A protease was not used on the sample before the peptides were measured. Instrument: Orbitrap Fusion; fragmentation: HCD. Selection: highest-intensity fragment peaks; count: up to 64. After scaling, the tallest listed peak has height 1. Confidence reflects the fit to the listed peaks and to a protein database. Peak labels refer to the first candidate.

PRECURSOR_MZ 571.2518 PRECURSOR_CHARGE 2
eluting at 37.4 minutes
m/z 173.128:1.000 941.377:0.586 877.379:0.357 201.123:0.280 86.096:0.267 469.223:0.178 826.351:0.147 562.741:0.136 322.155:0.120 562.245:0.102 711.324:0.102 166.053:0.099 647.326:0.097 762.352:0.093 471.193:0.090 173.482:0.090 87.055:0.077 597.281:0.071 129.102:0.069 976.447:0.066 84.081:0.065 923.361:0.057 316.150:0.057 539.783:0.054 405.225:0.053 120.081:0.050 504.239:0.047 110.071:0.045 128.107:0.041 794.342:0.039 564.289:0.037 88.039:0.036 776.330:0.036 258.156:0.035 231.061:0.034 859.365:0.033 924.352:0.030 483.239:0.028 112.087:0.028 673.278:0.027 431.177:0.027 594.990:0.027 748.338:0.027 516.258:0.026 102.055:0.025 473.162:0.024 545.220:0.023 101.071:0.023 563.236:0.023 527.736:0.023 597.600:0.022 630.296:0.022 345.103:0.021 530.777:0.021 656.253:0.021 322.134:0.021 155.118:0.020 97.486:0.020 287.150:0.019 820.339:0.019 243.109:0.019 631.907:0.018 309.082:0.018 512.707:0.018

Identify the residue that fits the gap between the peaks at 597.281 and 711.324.
Here the gap is 114.043, a match for asparagine (N) with its residue mass of 114.043.

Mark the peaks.
y1 +M[Oxidation] 166.053
y2 +R 322.155
y3 +F 469.223
y4 +Q 597.281
y5 +N 711.324
y6 +D 826.351
y7 +D 941.377
y7²⁺ 471.193
y8²⁺ +L 527.736
b2 +SL 201.123
b3 +D 316.150
b4 +D 431.177
b5 +N 545.220
b6 +Q 673.278
b7 +F 820.339
b8 +R 976.447
y1-CH4SO 102.055
y2-CH4SO 258.156
y3-CH4SO 405.225
y5-CH4SO 647.326
y6-CH4SO 762.352
y7-CH4SO 877.379
y7-H2O 923.361
y7-NH3 924.352
b6-NH3 656.253
a2 173.128
p-H2O²⁺ 562.245
p-NH3²⁺ 562.741
internal DD 231.061
internal NQ 243.109
internal DDN 345.103
internal DDNQ 473.162
L/I immonium 86.096
N immonium 87.055
D immonium 88.039
Q immonium 101.071
R-NH3 immonium 112.087
F immonium 120.081

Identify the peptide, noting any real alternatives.
SLDDNQFRM[Oxidation]
Match confidence: high